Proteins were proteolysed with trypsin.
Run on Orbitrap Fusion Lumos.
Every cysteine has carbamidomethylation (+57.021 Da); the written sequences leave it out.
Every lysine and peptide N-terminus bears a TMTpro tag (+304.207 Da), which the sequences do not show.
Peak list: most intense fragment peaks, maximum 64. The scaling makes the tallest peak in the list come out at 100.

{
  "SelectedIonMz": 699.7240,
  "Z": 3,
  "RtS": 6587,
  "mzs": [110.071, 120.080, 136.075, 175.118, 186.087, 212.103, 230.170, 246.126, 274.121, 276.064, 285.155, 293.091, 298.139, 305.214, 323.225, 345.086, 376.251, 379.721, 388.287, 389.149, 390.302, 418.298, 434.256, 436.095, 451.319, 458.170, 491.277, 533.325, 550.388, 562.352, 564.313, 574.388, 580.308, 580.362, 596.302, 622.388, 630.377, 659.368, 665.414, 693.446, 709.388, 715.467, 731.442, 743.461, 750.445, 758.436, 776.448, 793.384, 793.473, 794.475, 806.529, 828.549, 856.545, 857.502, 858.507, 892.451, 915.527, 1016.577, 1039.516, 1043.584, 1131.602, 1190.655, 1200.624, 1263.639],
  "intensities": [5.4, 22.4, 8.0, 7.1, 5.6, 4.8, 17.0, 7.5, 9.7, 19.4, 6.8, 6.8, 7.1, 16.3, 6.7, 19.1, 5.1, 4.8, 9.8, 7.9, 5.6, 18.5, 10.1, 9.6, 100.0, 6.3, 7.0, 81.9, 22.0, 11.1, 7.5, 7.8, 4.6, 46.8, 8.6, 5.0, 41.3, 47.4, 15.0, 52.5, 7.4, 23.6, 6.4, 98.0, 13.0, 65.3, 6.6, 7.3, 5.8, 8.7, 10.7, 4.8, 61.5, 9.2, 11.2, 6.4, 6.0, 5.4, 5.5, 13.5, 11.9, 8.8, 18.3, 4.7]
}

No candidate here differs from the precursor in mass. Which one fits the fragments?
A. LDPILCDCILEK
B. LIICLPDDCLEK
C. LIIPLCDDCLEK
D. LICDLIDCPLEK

Candidate A. Matching b and y ions: 11 for A, 4 for B, 4 for C and 4 for D.

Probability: 0.99
Matched peaks: 451.319 = y(1) | 580.362 = y(2) | 693.446 = y(3) | 806.529 = y(4) | 418.298 = b(1) | 533.325 = b(2) | 630.377 = b(3) | 743.461 = b(4) | 856.545 = b(5) | 1016.577 = b(6) | 1131.602 = b(7) | 562.352 = y(2)-H2O | 390.302 = a(1) | 715.467 = a(4) | 828.549 = a(5) | 246.126 = int LC-CO | 274.121 = int LC | 276.064 = int CD | 389.149 = int LCD | 436.095 = int CDC | 305.214 = cleaved tag